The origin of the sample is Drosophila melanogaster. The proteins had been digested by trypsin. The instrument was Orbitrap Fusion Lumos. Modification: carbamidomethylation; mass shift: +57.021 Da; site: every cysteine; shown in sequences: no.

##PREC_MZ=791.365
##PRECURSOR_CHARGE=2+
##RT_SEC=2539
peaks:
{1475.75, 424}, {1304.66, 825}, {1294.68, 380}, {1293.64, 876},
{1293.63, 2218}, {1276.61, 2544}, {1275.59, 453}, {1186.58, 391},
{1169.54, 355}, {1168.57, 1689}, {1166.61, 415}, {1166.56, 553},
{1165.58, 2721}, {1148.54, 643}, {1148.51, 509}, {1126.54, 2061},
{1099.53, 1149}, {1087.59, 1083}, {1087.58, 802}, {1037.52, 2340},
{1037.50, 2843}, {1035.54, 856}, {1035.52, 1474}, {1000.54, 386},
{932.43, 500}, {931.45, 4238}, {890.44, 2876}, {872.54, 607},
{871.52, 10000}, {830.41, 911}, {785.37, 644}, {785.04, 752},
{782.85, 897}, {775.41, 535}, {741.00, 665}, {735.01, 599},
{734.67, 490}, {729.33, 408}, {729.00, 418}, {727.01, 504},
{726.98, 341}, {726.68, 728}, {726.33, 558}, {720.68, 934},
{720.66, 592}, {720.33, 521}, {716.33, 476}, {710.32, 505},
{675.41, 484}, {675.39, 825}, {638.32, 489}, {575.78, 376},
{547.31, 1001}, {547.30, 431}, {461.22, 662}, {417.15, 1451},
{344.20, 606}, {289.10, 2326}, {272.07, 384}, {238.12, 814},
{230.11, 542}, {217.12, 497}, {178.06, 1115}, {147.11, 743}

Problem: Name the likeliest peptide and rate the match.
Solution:
1. CQQQFDDISAEIK (confidence 99%)

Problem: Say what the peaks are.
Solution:
y1	147.11
b2-NH3	272.07
b2	289.10
b3	417.15
y5	547.31
y11-H2O^2	638.32
y7	775.41
precursor-NH3^2	782.85
y8	890.44
y9	1037.52
y10-NH3	1148.54
y10	1165.58
y11-NH3	1276.61
y11	1293.63